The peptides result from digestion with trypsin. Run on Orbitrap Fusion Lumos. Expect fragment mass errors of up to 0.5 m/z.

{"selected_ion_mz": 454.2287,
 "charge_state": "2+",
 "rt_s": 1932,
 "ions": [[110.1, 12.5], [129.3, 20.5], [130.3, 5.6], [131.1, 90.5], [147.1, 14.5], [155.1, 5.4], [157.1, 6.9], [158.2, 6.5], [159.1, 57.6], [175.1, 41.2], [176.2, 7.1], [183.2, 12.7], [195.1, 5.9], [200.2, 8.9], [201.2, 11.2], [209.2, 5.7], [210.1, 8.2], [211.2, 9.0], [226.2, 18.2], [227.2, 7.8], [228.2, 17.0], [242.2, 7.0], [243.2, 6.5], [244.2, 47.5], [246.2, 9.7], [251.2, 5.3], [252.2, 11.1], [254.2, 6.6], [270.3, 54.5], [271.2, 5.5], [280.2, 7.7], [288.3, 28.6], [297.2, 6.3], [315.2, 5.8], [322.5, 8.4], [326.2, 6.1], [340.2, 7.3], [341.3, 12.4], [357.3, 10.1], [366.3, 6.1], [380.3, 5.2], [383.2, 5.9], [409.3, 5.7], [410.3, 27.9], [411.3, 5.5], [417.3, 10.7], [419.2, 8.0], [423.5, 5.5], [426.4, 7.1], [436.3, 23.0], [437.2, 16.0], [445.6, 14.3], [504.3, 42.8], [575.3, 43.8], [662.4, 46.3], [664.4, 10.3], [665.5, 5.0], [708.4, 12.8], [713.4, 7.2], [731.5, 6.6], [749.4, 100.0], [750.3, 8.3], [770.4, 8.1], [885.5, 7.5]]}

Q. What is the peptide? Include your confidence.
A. SASSASEIR (prob. 0.99)

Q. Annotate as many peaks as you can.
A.
ion	m/z
y7	749.4
a2	131.1
b2	159.1
y2-18	270.3
y6	662.4
y5	575.3
y4	504.3
y1	175.1
y2	288.3
b3-18	228.2
y3	417.3
b3	246.2
y7 iso1	750.3
y1-18	157.1
y7-18	731.5
b4-18	315.2

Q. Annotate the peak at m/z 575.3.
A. The peak at m/z 575.3 belongs to y5, i.e. the last 5 residues (ASEIR), charge 1+.

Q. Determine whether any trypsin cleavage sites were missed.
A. The peptide contains none.